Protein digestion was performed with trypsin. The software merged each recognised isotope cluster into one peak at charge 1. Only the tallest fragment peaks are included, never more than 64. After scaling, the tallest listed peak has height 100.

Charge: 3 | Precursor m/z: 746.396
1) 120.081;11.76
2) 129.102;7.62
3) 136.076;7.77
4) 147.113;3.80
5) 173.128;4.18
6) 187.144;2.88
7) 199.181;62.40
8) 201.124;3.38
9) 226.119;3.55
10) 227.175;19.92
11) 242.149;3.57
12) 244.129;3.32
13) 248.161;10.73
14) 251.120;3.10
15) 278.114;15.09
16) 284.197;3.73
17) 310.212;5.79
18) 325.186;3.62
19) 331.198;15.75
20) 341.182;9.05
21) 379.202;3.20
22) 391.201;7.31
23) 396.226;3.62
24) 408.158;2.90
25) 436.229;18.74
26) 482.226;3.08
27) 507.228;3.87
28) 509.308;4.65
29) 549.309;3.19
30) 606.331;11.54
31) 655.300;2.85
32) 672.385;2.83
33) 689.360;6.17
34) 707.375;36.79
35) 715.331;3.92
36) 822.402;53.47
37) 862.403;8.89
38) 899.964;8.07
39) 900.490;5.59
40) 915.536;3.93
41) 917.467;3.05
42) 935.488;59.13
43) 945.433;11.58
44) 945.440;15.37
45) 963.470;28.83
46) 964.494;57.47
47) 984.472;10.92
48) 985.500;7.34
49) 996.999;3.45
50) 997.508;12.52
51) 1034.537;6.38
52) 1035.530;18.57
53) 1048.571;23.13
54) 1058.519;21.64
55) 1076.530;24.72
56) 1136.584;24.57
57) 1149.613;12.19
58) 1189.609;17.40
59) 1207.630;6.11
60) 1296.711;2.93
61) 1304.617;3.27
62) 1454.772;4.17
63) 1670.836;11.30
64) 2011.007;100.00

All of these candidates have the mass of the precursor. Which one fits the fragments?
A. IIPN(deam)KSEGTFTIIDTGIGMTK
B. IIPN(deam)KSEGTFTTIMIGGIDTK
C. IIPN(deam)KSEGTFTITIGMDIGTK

The answer is A. How many b and y ions match? 17 for A, 11 for B and 12 for C.

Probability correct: 0.95
Explained peaks:
  120.081 immonium F
  129.102 y1-H2O
  147.113 y1
  199.181 a2
  227.175 b2
  244.129 internal N(deam)K
  248.161 y2
  341.182 internal PN(deam)K
  379.202 y3
  436.229 y4
  549.309 y5
  606.331 y6
  689.360 y7-H2O
  707.375 y7
  822.402 y8
  899.964 y17²⁺
  917.467 y9-H2O
  935.488 y9
  996.999 y19-H2O²⁺
  997.508 y19-NH3²⁺
  1048.571 y10
  1149.613 y11
  1189.609 b11
  1454.772 y14
  1670.836 y16
  2011.007 y19